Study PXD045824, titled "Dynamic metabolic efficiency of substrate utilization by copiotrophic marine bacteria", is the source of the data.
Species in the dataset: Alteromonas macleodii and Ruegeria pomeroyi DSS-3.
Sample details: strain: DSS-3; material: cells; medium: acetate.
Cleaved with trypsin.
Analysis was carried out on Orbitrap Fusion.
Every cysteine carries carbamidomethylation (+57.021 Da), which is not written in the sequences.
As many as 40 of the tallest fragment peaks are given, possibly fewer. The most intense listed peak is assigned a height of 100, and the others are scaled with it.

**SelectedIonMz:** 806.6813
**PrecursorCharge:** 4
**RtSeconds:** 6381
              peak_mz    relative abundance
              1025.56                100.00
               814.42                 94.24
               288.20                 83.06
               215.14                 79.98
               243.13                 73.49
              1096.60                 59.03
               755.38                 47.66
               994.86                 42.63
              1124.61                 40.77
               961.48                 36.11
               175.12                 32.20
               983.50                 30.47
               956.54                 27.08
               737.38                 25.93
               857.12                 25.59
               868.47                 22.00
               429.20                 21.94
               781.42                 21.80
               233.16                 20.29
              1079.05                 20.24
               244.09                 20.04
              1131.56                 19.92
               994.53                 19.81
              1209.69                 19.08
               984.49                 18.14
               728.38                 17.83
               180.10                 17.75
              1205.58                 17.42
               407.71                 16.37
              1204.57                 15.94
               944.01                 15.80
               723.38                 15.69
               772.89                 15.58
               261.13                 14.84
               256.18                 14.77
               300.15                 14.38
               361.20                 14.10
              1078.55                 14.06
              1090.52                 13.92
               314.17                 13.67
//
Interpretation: LEADLIGQRPQDVTVGQGHLAPLSPIDDIR
Confidence in the match: 90%
Mass error: -1.1 ppm
Explained intensity: 49%
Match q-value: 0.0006
Protein's organism: Ruegeria pomeroyi
Precursor neutral mass: 3222.696 Da
Residues whose order the peaks leave open: L1-E2, G7-H19, P22-D28
Ions assigned: [(175.12, "y1+"), (215.14, "a2+"), (243.13, "b2+"), (244.09, "internal QD"), (288.20, "y2+"), (300.15, "internal ADL"), (314.17, "b3+"), (429.20, "b4+"), (857.12, "y24+++"), (994.53, "y28+++"), (994.86, "y28+++ 13C"), (1025.56, "y9+"), (1096.60, "y10+"), (1209.69, "y11+")]
Probably mixed in: VRPMAAEIDQTNEFPNELWR [z=3] - b2+ 256.18, y2+ 361.20, b7+ 755.38, y6+ 814.42, b8+ 868.47, y7+ 961.48, b9+ 983.50, y9+ 1204.57